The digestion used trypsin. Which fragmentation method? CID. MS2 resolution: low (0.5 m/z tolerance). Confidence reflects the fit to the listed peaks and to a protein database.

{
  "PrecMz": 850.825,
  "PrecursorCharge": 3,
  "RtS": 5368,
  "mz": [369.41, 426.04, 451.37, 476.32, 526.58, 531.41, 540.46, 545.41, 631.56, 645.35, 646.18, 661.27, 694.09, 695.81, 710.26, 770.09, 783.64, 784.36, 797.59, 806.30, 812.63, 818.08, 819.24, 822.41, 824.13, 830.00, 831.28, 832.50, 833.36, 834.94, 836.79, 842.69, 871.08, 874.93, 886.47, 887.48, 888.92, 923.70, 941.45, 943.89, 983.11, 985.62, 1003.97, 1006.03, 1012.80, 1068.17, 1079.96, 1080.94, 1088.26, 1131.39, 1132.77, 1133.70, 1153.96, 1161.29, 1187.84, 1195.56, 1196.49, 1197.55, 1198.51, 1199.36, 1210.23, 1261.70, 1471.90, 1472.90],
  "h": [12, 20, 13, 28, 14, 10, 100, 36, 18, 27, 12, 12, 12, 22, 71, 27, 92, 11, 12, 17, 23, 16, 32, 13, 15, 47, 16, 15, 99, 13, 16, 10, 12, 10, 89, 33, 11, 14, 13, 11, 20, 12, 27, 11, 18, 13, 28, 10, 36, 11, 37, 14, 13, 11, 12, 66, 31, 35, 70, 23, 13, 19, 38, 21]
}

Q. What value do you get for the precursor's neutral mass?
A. Applying (m/z − 1.00728) × 3 yields 2549.453 Da.

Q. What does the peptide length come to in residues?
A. It has 16 residues.

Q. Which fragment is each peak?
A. {"y4": 545.41, "y7 +PED": 886.47, "y8 +V": 985.62, "y9 +F": 1132.77, "y10 +E": 1261.70, "y10++": 631.56, "y12 +PI": 1471.90, "b1++ +(tmtpro)-K(tmtpro)": 369.41, "b2++ +L": 426.04, "b4 +TQ": 1079.96, "b4++": 540.46, "b7++ +PIE": 710.26, "b8++ +F": 783.64, "b9++ +V": 833.36, "b12++ +PED": 1003.97, "b13++ +E": 1068.17, "b9-H2O++": 824.13, "a3": 923.70, "y7 isotope": 887.48, "b4 isotope": 1080.94, "y9 isotope": 1133.70, "y12 isotope": 1472.90}

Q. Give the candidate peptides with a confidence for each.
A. (tmtpro)-K(tmtpro)LTQPIEFVPEDEIQR
Posterior probability: 99%
Close rivals: none in contention